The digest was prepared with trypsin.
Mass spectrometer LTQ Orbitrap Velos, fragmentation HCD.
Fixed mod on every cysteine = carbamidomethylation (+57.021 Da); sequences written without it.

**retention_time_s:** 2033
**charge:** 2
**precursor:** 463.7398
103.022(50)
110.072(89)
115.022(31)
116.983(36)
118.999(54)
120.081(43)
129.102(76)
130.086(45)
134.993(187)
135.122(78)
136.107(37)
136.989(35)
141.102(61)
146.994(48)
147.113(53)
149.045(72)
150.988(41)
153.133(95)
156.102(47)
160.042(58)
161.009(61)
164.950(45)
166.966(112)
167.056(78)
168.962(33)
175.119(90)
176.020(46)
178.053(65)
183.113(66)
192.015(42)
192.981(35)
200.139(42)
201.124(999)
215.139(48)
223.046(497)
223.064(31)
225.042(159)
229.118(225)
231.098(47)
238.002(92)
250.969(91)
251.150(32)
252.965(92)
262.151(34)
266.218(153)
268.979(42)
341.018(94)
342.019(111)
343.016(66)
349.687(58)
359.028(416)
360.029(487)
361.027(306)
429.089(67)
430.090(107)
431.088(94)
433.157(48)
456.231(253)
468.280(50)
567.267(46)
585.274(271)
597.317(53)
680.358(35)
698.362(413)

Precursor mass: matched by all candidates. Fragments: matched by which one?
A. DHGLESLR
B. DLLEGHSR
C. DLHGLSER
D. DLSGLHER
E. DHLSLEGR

DLLEGHSR (B).

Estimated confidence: confident
Fragment matches: 110.07 [immonium H] | 175.12 [y1] | 201.12 [a2] | 229.12 [b2] | 262.15 [y2] | 349.69 [y6++] | 456.23 [y4] | 567.27 [y5-H2O] | 585.27 [y5] | 698.36 [y6]